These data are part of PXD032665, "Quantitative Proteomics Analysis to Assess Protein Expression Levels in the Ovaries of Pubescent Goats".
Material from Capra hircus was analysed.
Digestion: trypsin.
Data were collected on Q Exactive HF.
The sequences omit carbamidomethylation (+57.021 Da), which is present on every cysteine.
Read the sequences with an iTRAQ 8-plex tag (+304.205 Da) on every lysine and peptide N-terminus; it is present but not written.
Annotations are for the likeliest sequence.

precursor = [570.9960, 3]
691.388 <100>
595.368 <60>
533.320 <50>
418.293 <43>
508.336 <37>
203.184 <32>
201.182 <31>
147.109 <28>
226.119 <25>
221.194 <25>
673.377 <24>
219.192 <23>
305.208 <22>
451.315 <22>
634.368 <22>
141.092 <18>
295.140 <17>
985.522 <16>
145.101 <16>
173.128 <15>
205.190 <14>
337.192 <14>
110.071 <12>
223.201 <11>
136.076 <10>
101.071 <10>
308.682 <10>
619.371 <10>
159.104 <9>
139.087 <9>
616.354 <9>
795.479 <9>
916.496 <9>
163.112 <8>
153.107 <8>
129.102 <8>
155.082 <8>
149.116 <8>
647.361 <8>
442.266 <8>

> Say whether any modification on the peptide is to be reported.
No modification to report.

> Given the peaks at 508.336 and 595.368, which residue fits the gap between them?
The residue matching the gap of 87.032 is serine (S), residue mass 87.032.

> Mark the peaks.
451.315: y1
508.336: y2
595.368: y3
795.479: y5
418.293: b1
533.320: b2
634.368: b3
691.388: b4
916.496: b6
616.354: b3-18
673.377: b4-18
985.522: b7-18
155.082: internal GP
226.119: internal PQ
101.071: Imm-Q
305.208: whole tag

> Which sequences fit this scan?
LDTGPQSLSGK (very high, 99%)